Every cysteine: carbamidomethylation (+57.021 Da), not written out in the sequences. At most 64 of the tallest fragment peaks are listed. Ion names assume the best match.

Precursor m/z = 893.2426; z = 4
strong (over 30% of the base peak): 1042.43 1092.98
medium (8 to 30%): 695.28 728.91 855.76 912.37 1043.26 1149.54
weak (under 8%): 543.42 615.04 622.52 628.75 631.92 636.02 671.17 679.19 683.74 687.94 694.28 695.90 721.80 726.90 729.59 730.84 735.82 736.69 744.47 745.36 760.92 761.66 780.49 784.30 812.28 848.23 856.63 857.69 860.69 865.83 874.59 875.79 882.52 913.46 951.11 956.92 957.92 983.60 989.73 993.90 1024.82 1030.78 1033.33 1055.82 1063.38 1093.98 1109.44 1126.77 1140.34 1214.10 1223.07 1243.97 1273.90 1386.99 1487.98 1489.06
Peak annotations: y_5 = 543.42 | y_15^2 = 761.66 | y_17^2 +ST = 855.76 | y_18^2 +L = 912.37 | y_20^2 +PY = 1042.43 | y_20^3 = 695.28 | y_21^2 +T = 1092.98 | y_21^3 = 728.91 | y_22^2 +L = 1149.54 | b_13 = 1386.99 | b_14 +T = 1487.98 | b_14^2 = 744.47 | b_14 M+1 = 1489.06
Top hit: AKGLLSIIDNTFLTPYLSTPLAEGADIVLHSATK 90%
Elemental formula: C163H265N39O50
Monoisotopic mass: 3568.9393 Da
Mass error: +0.6 ppm
Bonds covered: 7 of 33
From protein: homocysteine desulfhydrase (NWMN_0351, A0A0H3KEB2)
Protein's organism: Staphylococcus aureus
Residues the ladder does not order: A1-F12, P15-Y16, S18-T19, P20-L29, H30-K34

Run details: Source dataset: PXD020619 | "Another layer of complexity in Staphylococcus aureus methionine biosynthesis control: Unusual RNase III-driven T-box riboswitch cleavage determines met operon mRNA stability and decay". This one is from Staphylococcus aureus subsp. aureus str. Newman. Protease used: trypsin. Fragmentation type: CID. Fragment tolerance: 0.5 m/z.